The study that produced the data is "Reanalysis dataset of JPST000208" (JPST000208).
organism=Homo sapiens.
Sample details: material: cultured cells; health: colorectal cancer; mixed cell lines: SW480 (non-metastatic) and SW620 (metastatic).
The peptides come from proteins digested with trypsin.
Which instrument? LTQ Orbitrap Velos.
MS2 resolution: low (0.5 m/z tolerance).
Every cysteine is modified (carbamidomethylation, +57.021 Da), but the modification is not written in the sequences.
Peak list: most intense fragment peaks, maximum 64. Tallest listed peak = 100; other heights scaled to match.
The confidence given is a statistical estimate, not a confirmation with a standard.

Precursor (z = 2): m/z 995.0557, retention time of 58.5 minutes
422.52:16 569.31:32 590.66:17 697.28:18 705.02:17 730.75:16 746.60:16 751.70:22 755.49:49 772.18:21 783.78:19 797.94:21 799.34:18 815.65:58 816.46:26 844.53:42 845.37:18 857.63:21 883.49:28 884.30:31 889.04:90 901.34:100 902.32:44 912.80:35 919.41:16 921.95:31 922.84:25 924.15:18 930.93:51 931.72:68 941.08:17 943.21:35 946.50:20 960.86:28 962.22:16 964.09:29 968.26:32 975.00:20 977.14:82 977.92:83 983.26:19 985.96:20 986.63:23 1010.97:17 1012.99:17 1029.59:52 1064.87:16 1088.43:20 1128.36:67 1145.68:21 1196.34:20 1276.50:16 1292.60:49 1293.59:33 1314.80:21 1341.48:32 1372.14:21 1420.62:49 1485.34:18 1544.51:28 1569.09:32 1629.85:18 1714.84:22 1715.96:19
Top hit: VLFSSNGGVVKGFKFFQK
Confidence: 99%
Chemical formula: C96H145N23O23; Bonds covered: 13 of 17; Protein's organism: Homo sapiens; Precursor neutral mass: 1988.097 Da; Order not fixed by the main ion series: V1-L2, S5-N6, G8-V9
Peak annotations: 569.31 is y4; 697.28 is y5; 705.02 is b7; 772.18 is y14^2; 815.65 is y15^2; 844.53 is y6; 845.37 is y6 iso1; 883.49 is y7-H2O; 889.04 is y16^2; 901.34 is y7; 902.32 is y7 iso1; 921.95 is b17^2; 985.96 is precursor-H2O^2; 1029.59 is y8; 1088.43 is b11; 1128.36 is y9; 1145.68 is b12; 1292.60 is b13; 1293.59 is b13 iso1; 1341.48 is y12; 1420.62 is b14; 1629.85 is y15; 1714.84 is b16; 1715.96 is b16 iso1